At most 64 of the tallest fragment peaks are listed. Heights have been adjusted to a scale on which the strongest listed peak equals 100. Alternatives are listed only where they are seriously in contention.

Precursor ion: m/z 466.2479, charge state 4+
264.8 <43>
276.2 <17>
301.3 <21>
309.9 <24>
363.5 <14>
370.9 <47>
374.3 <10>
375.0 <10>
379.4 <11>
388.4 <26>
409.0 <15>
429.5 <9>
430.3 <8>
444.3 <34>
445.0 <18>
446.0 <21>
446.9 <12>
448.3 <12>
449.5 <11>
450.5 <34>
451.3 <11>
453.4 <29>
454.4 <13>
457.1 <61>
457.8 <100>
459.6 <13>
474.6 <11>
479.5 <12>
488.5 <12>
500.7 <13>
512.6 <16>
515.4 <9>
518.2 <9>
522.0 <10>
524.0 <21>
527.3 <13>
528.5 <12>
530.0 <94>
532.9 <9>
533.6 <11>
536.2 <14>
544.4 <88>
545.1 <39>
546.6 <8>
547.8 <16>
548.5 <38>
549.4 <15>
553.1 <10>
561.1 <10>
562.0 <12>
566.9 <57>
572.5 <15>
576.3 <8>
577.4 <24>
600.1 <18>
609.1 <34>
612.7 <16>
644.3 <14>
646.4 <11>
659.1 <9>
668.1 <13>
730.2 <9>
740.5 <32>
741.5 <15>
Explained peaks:
mz,ion
301.3,y3
429.5,y4
264.8,y5^2
740.5,y7
370.9,y7^2
444.3,y8^2
500.7,y9^2
544.4,y10^2
609.1,y11^2
730.2,y13^2
530.0,y14^3
276.2,b2
646.4,b5
388.4,b6^2
488.5,b8^2
562.0,b9^2
668.1,b11^2
741.5,y7 M+1
Best match: FQKELESLM[Oxidation]PDVKPGK
P(correct): 99%
Elemental formula: C83H136N20O26S; Precursor mass error: -1.6 ppm; Explained intensity: 38%; Backbone bonds with an ion: 10 of 15; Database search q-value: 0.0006; Measured neutral mass: 1860.962 Da; Residues whose order the peaks leave open: F1-Q2, E4-L5, P10-D11, P14-K16

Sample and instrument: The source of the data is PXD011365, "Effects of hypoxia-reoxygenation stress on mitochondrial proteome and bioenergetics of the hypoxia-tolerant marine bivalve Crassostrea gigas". Material from Magallana gigas was analysed. Recorded for this sample: material: gill mitochondria. The proteins had been digested by trypsin. The experiment used CID for fragmentation. Fragment masses are of low resolution, good to about 0.5 m/z.